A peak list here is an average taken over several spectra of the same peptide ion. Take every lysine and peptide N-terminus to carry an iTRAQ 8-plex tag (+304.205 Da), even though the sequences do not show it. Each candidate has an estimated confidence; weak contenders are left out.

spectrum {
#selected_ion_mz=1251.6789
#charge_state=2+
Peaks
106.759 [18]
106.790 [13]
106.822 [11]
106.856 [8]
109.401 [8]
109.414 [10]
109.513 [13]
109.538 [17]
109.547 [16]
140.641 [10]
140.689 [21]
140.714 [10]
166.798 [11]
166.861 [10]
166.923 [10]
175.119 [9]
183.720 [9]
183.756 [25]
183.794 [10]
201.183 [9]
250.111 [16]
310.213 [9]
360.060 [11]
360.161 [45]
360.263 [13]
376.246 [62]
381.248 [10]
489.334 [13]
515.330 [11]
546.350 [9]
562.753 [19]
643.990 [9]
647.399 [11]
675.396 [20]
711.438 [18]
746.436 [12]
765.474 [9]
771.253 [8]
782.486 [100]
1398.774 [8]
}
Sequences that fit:
* ALGEAQDDILQFDAPVLINR (confidence 99%)
Molecular formula: C104[13C]7H180N29[15N]O35; From protein: Lipoxygenase 2, chloroplastic (LOX2, P38418); Protein positions: 370-389; Protein's organism: Arabidopsis thaliana; Order not fixed by the main ion series: Q6-D13, P15-V16, L17-N19
Peak identities:
y1	175.119
y4	515.330
y6	711.438
y7	782.486
b1	376.246
b2	489.334
b3	546.350
b4	675.396
b5	746.436
y7-NH3	765.474
a4	647.399
internal-PVL	310.213
internal-APVL	381.248

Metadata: Taxonomy: Arabidopsis thaliana. Precursors were fragmented using HCD.